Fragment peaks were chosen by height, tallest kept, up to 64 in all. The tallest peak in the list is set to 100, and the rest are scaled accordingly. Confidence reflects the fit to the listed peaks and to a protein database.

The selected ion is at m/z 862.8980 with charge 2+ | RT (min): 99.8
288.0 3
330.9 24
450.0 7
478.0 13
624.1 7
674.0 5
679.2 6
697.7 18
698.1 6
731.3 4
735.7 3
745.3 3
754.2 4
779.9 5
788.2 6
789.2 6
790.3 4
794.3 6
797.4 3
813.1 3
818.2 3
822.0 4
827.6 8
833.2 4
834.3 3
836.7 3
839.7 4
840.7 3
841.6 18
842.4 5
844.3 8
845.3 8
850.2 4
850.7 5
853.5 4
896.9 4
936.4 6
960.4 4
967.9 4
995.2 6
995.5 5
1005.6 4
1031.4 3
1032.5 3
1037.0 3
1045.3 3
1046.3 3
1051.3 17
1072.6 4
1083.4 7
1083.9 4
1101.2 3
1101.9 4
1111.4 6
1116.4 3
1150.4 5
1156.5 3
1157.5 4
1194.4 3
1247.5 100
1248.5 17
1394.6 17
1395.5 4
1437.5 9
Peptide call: C(cam)GLFPVDAADFEDLR
Certainty: 99%
Modifications: carbamidomethylation on C1 | Observed mass: 1723.781 Da | Cleavage: one end was not made by the enzyme | Order taken from the database: C1-L3, F11-D13, L14-R15
What each peak is:
y2	288.0
b3	330.9
a4	450.0
b4	478.0
b6	674.0
y5	679.2
y12^2	697.7
b7	789.2
b7+i	790.3
y6	794.3
y8	936.4
b10	1046.3
y9	1051.3
y10	1150.4
y11	1247.5
y11+i	1248.5
y12	1394.6
y12+i	1395.5
b13	1437.5

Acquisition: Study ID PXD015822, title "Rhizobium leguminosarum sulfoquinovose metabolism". The sample material stems from Rhizobium cf. leguminosarum. Experimental condition: material: whole cell lysate; treatment: sulfoquinovose. Digestion protease: trypsin. Instrument used: LTQ Orbitrap Elite. Fragmentation used: CID. Expect fragment mass errors of up to 0.5 m/z.